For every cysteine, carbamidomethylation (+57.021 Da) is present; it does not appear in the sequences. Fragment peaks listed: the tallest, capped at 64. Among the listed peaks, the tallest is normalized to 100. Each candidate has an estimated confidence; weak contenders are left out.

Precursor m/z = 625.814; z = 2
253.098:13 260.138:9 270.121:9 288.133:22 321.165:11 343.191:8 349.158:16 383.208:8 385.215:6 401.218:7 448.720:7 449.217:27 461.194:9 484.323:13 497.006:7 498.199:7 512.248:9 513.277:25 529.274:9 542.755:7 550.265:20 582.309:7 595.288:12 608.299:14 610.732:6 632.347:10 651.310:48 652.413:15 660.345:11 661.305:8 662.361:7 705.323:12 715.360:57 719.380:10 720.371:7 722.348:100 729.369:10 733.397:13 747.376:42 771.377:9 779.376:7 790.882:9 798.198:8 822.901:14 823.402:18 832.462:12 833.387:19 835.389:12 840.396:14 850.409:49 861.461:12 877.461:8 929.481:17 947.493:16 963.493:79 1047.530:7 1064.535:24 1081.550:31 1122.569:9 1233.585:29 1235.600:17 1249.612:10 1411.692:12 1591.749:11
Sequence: WTLQATTMNGK - almost certain, 99%
Mods: none
Calculated mass: 1249.6125 Da
Intensity explained: 42%
Backbone bonds with an ion: 7 of 10
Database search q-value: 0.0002
Fragment annotation:
253.098 13 ?
260.138 9 a2
270.121 9 b2-18
288.133 22 b2
321.165 11 ?
343.191 8 ?
349.158 16 ?
383.208 8 b3-18
385.215 6 ?
401.218 7 b3
448.720 7 ?
449.217 27 y4
461.194 9 ?
484.323 13 ?
497.006 7 ?
498.199 7 ?
512.248 9 b4-17
513.277 25 ?
529.274 9 b4
542.755 7 ?
550.265 20 y5
582.309 7 b5-18
595.288 12 ?
608.299 14 ?
610.732 6 ?
632.347 10 ?
651.310 48 y6
652.413 15 ?
660.345 11 ?
661.305 8 ?
662.361 7 ?
705.323 12 y7-17
715.360 57 ?
719.380 10 ?
720.371 7 ?
722.348 100 y7
729.369 10 ?
733.397 13 ?
747.376 42 ?
771.377 9 ?
779.376 7 ?
790.882 9 ?
798.198 8 ?
822.901 14 ?
823.402 18 ?
832.462 12 ?
833.387 19 y8-17
835.389 12 ?
840.396 14 ?
850.409 49 y8
861.461 12 ?
877.461 8 ?
929.481 17 ?
947.493 16 ?
963.493 79 y9
1047.530 7 ?
1064.535 24 y10
1081.550 31 ?
1122.569 9 ?
1233.585 29 ?
1235.600 17 ?
1249.612 10 ?
1411.692 12 ?
1591.749 11 ?

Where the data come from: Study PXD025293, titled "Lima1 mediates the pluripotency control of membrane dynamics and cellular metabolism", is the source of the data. The sample material stems from Mus musculus. Experimental condition: treatment: proximity-dependent biotinylation of Lima1 interactors; extract: anti-biotin antibody enrichment of biotinylated peptides. Protein digestion was performed with trypsin. For these measurements the instrument was timsTOF Pro. Processing: isotope clusters collapsed and converted to charge 1; other peaks left as measured.